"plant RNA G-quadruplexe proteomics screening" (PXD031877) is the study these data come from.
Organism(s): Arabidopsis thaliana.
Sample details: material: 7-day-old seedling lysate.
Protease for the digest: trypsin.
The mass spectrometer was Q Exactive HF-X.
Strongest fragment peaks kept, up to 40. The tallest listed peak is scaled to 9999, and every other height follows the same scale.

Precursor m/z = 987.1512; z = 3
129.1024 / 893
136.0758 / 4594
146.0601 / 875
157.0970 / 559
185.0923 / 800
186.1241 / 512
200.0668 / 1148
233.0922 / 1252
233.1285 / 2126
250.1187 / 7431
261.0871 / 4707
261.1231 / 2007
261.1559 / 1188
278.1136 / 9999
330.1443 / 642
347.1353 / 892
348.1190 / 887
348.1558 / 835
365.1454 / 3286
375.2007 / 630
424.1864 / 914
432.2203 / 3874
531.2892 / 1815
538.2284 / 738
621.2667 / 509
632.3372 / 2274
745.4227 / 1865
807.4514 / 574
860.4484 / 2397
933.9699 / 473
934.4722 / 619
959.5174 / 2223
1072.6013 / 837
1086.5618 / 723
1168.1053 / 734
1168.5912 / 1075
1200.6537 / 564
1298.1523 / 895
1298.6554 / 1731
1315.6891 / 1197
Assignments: 129.10 y1-H2O | 136.08 immonium Y | 157.10 int. VG | 185.09 int. SP | 233.13 int. PY-CO | 250.12 a2 | 261.09 b2-NH3 | 261.12 int. PY | 261.16 y2 | 278.11 b2 | 330.14 int. YSP-H2O | 347.14 b3-H2O | 348.12 b3-NH3 | 348.16 int. YSP | 365.15 b3 | 375.20 y3 | 424.19 int. PYY | 432.22 y4 | 531.29 y5 | 538.23 int. PYYN | 632.34 y6 | 745.42 y7 | 807.45 y14^2 | 860.45 y8 | 959.52 y9 | 1072.60 y10 | 1086.56 y19^2 | 1200.65 y11 | 1298.15 y22^2 | 1298.66 y12-NH3 | 1315.69 y12
Peptide: NYSPYYNTIDDLK[Carbamidomethyl]DQIVDLTVGNNK, 0.50; else NYSPYYNTIDD[Carbamidomethyl]LKDQIVDLTVGNNK, 0.10; else NYSPYYNTID[Carbamidomethyl]DLKDQIVDLTVGNNK, 0.10
Neutral mass: 2958.432 Da